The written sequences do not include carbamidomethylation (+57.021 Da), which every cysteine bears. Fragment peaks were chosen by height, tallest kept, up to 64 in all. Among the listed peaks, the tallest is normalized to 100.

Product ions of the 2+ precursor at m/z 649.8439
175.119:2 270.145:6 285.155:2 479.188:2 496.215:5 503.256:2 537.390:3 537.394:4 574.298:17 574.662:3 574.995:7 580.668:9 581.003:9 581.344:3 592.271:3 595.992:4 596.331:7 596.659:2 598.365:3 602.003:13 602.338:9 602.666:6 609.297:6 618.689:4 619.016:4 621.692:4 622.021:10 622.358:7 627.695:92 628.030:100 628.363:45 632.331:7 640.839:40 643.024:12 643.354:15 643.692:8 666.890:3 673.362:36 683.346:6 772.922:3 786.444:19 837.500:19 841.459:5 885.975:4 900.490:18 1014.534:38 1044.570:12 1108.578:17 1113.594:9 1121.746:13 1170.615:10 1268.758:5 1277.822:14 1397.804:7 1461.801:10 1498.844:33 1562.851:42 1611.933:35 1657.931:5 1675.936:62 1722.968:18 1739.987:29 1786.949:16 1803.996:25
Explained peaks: 175.119 (y(1)) | 285.155 (b(3)) | 496.215 (b(5)-17) | 503.256 (y(4)) | 574.298 (y(5)) | 609.297 (b(6)-17) | 640.839 (p-18^2) | 673.362 (y(6)) | 786.444 (y(7)) | 900.490 (y(8)) | 1014.534 (y(9)) | 1113.594 (y(10)) | 1170.615 (y(11))
Candidate sequences:
1. QGVNNIVAQAER	high
Theoretical neutral mass: 1297.6739 Da
Error: -0.5 ppm
Intensity explained: 21%
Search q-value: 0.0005
Protein match: Uncharacterized protein (LOC112295354, A9RMS1)
Location: 352-363
Taxon: Physcomitrium patens

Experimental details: The sample was taken from Physcomitrium patens. The digest was prepared with trypsin. Data were collected on LTQ Orbitrap Velos.